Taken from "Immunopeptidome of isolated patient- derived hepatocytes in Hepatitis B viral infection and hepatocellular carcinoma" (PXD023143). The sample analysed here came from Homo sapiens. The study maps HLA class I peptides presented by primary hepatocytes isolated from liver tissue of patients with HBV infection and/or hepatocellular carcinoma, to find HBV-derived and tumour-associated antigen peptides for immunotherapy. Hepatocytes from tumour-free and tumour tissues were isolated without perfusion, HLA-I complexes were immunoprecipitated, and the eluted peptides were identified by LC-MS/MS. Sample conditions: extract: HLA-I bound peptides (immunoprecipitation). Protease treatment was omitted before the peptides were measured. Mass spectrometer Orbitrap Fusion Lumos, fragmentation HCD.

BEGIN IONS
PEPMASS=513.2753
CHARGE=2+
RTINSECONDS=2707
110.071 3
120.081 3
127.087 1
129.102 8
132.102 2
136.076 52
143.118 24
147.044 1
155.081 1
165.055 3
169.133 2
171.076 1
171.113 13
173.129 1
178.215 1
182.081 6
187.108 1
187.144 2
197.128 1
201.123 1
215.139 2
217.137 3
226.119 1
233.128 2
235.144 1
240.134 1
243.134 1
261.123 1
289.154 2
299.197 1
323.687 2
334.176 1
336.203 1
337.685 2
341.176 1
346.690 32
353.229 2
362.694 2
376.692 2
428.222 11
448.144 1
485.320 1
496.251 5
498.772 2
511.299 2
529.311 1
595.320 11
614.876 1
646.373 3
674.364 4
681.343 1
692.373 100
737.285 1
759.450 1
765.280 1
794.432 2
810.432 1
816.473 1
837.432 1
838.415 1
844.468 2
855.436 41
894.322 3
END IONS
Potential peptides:
1. AVYPVRSAY: confident, 99%
Modified residues: none | Monoisotopic mass: 1024.5342 Da | Precursor mass error: +1.8 ppm | Explained intensity: 82% | Bond coverage: 5 of 8 | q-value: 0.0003 | Source protein: Myelin-associated neurite-outgrowth inhibitor (FAM168B, A1KXE4) | Organism: Homo sapiens | Order taken from the database: A1-V2, R6-A8
Marked peaks:
136.08  imm Y
143.12  a2
169.13  int(PV-CO)
171.11  b2
182.08  y1
197.13  int(PV)
233.13  int(YP-CO)
261.12  int(YP)
334.18  b3
337.69  y6-H2O 2+
346.69  y6 2+
353.23  int(PVR)
428.22  y7 2+
496.25  y4
511.30  int(PVRSA)
595.32  y5
674.36  y6-H2O
692.37  y6
816.47  a8
837.43  y7-H2O
838.42  y7-NH3
844.47  b8
855.44  y7